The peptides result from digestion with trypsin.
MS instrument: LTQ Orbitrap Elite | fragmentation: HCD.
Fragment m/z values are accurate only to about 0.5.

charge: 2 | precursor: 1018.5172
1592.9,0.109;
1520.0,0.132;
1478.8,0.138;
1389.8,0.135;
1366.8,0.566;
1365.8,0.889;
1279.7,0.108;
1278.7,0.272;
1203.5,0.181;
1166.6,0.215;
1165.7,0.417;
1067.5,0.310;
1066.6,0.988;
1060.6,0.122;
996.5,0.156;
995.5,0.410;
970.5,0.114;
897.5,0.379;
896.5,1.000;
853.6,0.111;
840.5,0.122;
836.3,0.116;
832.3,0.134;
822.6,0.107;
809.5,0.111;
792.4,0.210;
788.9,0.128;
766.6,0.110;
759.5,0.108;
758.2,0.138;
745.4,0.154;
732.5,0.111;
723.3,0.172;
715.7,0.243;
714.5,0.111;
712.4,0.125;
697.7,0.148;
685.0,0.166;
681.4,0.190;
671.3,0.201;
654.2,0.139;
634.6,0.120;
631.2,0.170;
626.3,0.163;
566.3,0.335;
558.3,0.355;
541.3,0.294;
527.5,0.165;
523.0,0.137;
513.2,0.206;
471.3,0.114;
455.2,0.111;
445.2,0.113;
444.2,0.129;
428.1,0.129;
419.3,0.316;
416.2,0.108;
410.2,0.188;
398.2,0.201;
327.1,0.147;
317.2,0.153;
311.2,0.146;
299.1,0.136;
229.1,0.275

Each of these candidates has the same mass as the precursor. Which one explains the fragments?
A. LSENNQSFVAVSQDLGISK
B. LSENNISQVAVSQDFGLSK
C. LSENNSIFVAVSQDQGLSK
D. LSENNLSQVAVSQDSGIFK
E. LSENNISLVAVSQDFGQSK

E, sequence LSENNISLVAVSQDFGQSK. Count the b and y ions that match: 6 for A, 9 for B, 9 for C, 9 for D and 18 for E.

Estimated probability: 99%
Matched peaks: 416.2 a4, 419.3 y4, 444.2 b4, 541.3 b5-NH3, 558.3 b5, 566.3 y5, 671.3 b6, 681.4 y6, 792.4 y7-NH3, 809.5 y7, 896.5 y8, 897.5 y8 13C, 970.5 b9, 995.5 y9, 996.5 y9 13C, 1066.6 y10, 1067.5 y10 13C, 1165.7 y11, 1166.6 y11 13C, 1278.7 y12, 1279.7 y12 13C, 1365.8 y13, 1366.8 y13 13C, 1478.8 y14, 1592.9 y15